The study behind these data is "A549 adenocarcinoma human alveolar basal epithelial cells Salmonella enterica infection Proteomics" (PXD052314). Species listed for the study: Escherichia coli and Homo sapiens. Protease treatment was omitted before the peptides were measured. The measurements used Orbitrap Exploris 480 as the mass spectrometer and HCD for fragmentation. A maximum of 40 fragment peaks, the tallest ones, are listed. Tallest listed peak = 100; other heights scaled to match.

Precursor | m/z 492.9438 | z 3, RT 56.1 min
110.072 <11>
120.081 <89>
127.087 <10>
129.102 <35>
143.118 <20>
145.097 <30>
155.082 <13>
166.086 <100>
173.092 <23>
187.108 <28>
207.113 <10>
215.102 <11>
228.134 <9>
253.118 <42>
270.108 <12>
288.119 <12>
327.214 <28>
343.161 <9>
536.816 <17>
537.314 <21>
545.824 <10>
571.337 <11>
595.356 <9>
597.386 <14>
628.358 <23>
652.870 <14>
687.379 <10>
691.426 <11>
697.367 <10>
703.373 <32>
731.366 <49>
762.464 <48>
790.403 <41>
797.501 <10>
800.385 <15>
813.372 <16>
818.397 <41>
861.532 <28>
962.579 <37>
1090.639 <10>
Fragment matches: 166.086 -> y1 +F, 691.426 -> y5, 762.464 -> y6 +A, 861.532 -> y7 +V, 962.579 -> y8 +T, 1090.639 -> y9 +Q, 545.824 -> y9++, 595.356 -> y10++ +V, 652.870 -> y11++ +D, 173.092 -> b2 +AT, 288.119 -> b3 +D, 536.816 -> y9-H2O++, 537.314 -> y9-NH3++, 155.082 -> b2-H2O, 270.108 -> b3-H2O, 145.097 -> a2, 187.108 -> int. DV-CO, 215.102 -> int. DV, 228.134 -> int. VQ, 343.161 -> int. DVQ, 120.081 -> imm. F
Potential peptides:
1. ATDVQTVAQRLKF | 99%
Modified residues: none
Molecular formula: C65H109N19O20
Theoretical neutral mass: 1475.8096 Da
Precursor error: -0.0 ppm
Intensity explained: 56%
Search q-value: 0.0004
Protein: Proteasome subunit beta type-3 (PSMB3, P49720)
Protein's organism: Homo sapiens
Order not fixed by the main ion series: A1-T2, Q9-K12
Probably mixed in: AVRPFGCSF (2+), giving 253.118 -> y2, 327.214 -> b3, 571.337 -> b5, 628.358 -> b6, 731.366 -> b7, 813.372 -> y7, 818.397 -> b8